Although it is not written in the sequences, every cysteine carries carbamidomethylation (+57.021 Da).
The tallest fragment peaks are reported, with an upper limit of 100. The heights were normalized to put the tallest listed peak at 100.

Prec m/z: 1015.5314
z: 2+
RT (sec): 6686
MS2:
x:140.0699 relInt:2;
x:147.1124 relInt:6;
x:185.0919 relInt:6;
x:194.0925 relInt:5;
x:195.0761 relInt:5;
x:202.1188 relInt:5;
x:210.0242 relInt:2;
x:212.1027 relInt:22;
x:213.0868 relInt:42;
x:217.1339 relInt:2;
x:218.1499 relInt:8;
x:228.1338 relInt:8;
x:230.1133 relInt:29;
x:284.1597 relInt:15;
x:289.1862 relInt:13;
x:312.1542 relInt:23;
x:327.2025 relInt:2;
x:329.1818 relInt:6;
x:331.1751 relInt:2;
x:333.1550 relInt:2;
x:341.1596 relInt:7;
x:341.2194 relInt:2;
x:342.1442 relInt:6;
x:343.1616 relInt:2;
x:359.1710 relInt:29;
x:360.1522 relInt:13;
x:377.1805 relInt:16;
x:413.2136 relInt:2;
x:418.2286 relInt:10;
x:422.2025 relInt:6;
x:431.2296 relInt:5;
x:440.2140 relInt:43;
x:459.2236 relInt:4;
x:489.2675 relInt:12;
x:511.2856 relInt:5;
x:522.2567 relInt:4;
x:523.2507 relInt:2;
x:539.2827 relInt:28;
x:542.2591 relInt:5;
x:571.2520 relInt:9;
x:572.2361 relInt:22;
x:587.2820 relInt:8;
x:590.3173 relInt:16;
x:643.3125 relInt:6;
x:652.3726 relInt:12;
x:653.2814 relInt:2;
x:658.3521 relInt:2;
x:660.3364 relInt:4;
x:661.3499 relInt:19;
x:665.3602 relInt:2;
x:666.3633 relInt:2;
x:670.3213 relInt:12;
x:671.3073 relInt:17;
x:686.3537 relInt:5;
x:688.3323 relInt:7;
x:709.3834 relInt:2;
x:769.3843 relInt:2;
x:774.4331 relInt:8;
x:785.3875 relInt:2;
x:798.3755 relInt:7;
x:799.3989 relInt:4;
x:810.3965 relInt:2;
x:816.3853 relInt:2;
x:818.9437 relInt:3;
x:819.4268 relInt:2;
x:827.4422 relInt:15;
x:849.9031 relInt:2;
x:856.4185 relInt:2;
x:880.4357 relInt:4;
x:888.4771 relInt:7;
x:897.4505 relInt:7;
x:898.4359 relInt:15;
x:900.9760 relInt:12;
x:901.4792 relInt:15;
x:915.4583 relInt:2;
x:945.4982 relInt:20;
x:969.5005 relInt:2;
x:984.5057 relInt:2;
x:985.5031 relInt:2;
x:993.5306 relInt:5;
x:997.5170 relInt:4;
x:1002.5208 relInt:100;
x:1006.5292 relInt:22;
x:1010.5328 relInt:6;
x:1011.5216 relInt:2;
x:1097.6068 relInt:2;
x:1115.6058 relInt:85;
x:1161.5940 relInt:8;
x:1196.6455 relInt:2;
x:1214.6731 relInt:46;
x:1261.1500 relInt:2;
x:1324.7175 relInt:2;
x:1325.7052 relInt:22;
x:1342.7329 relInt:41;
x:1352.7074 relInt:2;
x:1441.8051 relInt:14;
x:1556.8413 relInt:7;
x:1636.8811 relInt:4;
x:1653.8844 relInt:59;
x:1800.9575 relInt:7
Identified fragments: y1 at 147.1124; y2 at 218.1499; y3 at 289.1862; y4 at 418.2286; y5 at 489.2675; y6 at 590.3173; y7 at 661.3499; y8 at 774.4331; y9 at 888.4771; y10 at 945.4982; y11 at 1002.5208; y12 at 1115.6058; y13 at 1214.6731; y14 at 1342.7329; y15 at 1441.8051; y16 at 1556.8413; y17 at 1653.8844; y17^2 at 827.4422; y18 at 1800.9575; y18^2 at 900.9760; b2 at 230.1133; b3 at 377.1805; b6 at 688.3323; b7 at 816.3853; b8 at 915.4583; y11-18 at 984.5057; y11-17 at 985.5031; y12-18 at 1097.6068; y14-18 at 1324.7175; y14-17 at 1325.7052; b2-18 at 212.1027; b2-17 at 213.0868; b3-18 at 359.1710; b3-17 at 360.1522; b5-18 at 571.2520; b5-17 at 572.2361; b6-18 at 670.3213; b6-17 at 671.3073; b7-18 at 798.3755; b8-18 at 897.4505; b8-17 at 898.4359; b9-18 at 1010.5328; b9-17 at 1011.5216; a2 at 202.1188; a6 at 660.3364; precursor-18^2 at 1006.5292; internal-VQ at 228.1338; internal-PDV at 312.1542; internal-VQV at 327.2025; internal-QVI at 341.2194; internal-DVQ at 343.1616; internal-PDVQ at 440.2140; internal-FPDV at 459.2236; internal-PDVQV at 539.2827; y18^2 isotope at 901.4792
Rank 1: QTFPDVQVIGGNIATAEAAK
Reliability: 99%
Elemental formula: C89H144N24O30
Theoretical neutral mass: 2029.0480 Da
Mass error: +0.1 ppm
Explained intensity: 84%
Bonds covered: 18 of 19
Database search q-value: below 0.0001
Protein match: Inosine-5'-monophosphate dehydrogenase (guaB, Q9HXM5)
Position in protein: 265-284
Taxon: Pseudomonas aeruginosa
Measured neutral mass: 2029.048 Da

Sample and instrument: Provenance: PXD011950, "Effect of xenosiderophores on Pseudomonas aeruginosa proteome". The biological material was derived from Pseudomonas aeruginosa PAO1. Recorded for this sample: strain: PAO1; material: cell lysate; medium: iron-starvation medium. enzyme=trypsin. The instrument was Q Exactive.